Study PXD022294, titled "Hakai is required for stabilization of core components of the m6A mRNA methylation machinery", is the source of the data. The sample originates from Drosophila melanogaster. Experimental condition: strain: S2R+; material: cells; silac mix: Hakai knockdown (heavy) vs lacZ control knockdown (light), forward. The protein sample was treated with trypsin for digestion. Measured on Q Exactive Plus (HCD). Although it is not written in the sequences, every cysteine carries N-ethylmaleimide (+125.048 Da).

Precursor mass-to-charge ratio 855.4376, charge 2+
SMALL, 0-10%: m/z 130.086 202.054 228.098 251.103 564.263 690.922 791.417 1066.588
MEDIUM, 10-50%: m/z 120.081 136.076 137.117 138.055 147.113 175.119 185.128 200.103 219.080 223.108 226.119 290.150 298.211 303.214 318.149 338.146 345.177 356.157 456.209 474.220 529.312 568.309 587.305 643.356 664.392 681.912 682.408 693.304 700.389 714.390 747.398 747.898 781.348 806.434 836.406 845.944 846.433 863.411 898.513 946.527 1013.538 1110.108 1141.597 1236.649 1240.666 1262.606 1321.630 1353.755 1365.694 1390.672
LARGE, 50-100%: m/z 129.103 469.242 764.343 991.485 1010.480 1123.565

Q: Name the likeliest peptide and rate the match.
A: TDKEIIFVAEQDSSK (99%)

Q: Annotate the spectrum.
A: 120.081 Imm-F | 129.103 y1-H2O | 130.086 y1-NH3 | 147.113 y1 | 345.177 b3 | 456.209 b4-H2O | 474.220 b4 | 564.263 y5 | 587.305 b5 | 693.304 y6 | 700.389 b6 | 747.398 y13^2+ | 747.898 y13^2+ 13C | 764.343 y7 | 846.433 prec-H2O^2+ | 863.411 y8 | 946.527 b8 | 1010.480 y9 | 1123.565 y10 | 1236.649 y11 | 1365.694 y12